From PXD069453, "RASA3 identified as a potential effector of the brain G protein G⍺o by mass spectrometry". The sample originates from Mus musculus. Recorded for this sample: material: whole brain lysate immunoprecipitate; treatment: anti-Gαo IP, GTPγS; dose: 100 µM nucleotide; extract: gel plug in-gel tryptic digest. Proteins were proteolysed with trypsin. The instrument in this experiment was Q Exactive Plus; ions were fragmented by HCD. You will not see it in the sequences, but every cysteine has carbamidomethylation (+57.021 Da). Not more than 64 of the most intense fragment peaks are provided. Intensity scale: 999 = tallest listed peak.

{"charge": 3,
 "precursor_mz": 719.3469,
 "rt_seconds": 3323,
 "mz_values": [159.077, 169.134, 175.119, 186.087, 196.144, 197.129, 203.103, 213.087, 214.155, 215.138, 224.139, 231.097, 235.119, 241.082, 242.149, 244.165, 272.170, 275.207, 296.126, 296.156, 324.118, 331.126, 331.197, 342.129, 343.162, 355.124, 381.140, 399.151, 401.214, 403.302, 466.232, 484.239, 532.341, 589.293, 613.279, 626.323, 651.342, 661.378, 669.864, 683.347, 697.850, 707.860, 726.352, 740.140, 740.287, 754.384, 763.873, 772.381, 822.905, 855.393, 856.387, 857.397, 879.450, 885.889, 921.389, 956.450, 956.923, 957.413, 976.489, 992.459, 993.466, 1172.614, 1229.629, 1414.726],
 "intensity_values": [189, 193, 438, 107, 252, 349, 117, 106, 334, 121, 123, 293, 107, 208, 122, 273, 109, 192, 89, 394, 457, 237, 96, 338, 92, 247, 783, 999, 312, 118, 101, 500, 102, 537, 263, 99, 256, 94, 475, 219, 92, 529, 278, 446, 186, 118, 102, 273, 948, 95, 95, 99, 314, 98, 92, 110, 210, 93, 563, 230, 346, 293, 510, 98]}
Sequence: [-17.0265]-QETGITEGQGPVGEEEEKKK 0.99
Molecular formula: C90H146N24O37; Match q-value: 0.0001; Residues whose order the peaks leave open: Q1-E2, G8-Q9, P11-V12, G13-E15
Ion assignments: 159.077 -> TG internal, 169.134 -> PV-CO internal, 186.087 -> GQ internal, 197.129 -> PV internal, 203.103 -> ET-CO internal, 213.087 -> a2, 215.138 -> IT internal, 231.097 -> ET internal, 241.082 -> b2, 275.207 -> y2, 324.118 -> b3-H2O, 331.197 -> y5^2, 342.129 -> b3, 381.140 -> b4-H2O, 399.151 -> b4, 403.302 -> y3, 532.341 -> y4, 613.279 -> b6, 661.378 -> y5, 707.860 -> y13^2, 763.873 -> y14-NH3^2, 772.381 -> y14^2, 822.905 -> y15^2, 879.450 -> y16^2, 976.489 -> y8, 1172.614 -> y10, 1229.629 -> y11, 1414.726 -> y13